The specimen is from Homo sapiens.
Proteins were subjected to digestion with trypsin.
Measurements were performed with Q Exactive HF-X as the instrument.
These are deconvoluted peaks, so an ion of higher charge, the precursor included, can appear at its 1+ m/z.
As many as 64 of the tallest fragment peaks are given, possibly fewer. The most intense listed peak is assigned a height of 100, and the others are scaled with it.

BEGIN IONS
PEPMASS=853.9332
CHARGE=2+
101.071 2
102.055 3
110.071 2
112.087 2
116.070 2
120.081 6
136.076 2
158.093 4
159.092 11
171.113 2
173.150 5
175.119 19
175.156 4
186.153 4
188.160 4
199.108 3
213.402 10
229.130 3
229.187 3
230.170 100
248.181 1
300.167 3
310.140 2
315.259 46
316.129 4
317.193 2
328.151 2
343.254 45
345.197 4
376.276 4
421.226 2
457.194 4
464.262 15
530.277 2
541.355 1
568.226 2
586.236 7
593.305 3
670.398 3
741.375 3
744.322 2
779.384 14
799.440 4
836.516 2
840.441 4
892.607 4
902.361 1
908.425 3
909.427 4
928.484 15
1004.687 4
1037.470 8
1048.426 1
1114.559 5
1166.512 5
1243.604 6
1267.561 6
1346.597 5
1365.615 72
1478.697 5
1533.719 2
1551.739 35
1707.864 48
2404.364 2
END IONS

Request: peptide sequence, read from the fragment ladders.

The precursor's neutral mass is 1705.852 Da, given m/z 853.9332 and charge 2+.

The y ions, taken from the C-terminus, build up from water plus a proton (19.018):
y1 175.119: +156.101 = R
y3 317.193: +142.074 = possibly A + A
y4 464.262: +147.069 = F
y5 593.305: +129.043 = E
y6 779.384: +186.079 = W
y7 908.425: +129.041 = E
y8 1037.470: +129.045 = E
y9 1166.512: +129.042 = E
y10 1267.561: +101.049 = T
Remaining mass between the last y ion and MH+: 439.30 = a mass that would fit L/I + P, after taking off the terminal +229.16

Take a proton (1.007) as the start and read the b series from the N-terminus:
b1 343.254: +342.247 = L/I with the terminal +229.16
b3 541.355: +198.101 = a mass that would fit P + T
b4 670.398: +129.043 = E
b5 799.440: +129.042 = E
b6 928.484: +129.044 = E
b7 1114.559: +186.075 = W
b8 1243.604: +129.045 = E

Across the two ladders, b 343.254 to the complement of y 1267.561: 97.05 = P

These steps get as far as (+229.16)-LPTEEEWEF<gap 142.074>R, leaving the gaps open. L = Leu or Ile.

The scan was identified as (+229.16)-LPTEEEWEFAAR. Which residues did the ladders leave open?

AA accounts for the 142.074 gap (calc. 142.074).
The peptide's calculated mass is 1705.851 Da.

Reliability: 0.99
Peak labels: Imm-E = 102.06, Imm-R-NH3 = 112.09, Imm-F = 120.08, y1-NH3+ = 158.09, Imm-W = 159.09, y1+ = 175.12, y2-NH3+ = 229.13, tag ion = 230.17, y3-NH3+ = 300.17, int(PTE-H2O) = 310.14, a1+ = 315.26, y3+ = 317.19, int(PTE) = 328.15, b1+ = 343.25, int(PTEE) = 457.19, y4+ = 464.26, b3+ = 541.36, int(PTEEE) = 586.24, y5+ = 593.31, b4+ = 670.40, y6+ = 779.38, b5+ = 799.44, y7+ = 908.43, b6+ = 928.48, y8+ = 1037.47, b7+ = 1114.56, y9+ = 1166.51, b8+ = 1243.60, y10+ = 1267.56, y11-H2O+ = 1346.60